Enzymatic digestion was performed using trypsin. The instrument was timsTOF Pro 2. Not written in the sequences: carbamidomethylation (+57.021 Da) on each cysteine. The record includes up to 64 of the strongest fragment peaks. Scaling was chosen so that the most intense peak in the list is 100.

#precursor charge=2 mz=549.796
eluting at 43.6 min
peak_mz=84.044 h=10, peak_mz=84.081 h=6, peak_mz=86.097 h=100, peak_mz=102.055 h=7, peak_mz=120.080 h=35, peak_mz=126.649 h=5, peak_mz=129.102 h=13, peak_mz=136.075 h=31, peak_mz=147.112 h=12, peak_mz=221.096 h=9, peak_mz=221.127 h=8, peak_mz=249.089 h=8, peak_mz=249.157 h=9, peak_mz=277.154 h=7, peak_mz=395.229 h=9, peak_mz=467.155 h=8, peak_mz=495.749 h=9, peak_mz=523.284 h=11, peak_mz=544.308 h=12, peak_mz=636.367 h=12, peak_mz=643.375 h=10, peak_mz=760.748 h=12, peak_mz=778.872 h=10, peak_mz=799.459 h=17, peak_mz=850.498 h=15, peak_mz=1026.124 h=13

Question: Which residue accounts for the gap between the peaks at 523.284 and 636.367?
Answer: The residue matching the gap of 113.083 is leucine or isoleucine (L/I), residue mass 113.084.

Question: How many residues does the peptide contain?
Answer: It has 9 residues.

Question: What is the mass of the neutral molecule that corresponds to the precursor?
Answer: It comes to 1097.577 Da, via (m/z − 1.00728) × 2.

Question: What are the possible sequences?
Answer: M[Oxidation]TTLIQTFK
Chance of being right: 99%

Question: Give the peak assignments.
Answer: 84.044 Imm-Q-NH3 | 84.081 Imm-K-NH3 | 86.097 Imm-L/I | 120.080 Imm-F | 129.102 y1-H2O | 147.112 y1 | 221.096 a2 | 249.089 b2 | 277.154 y2-NH3 | 395.229 y3 | 523.284 y4 | 636.367 y5 | 850.498 y7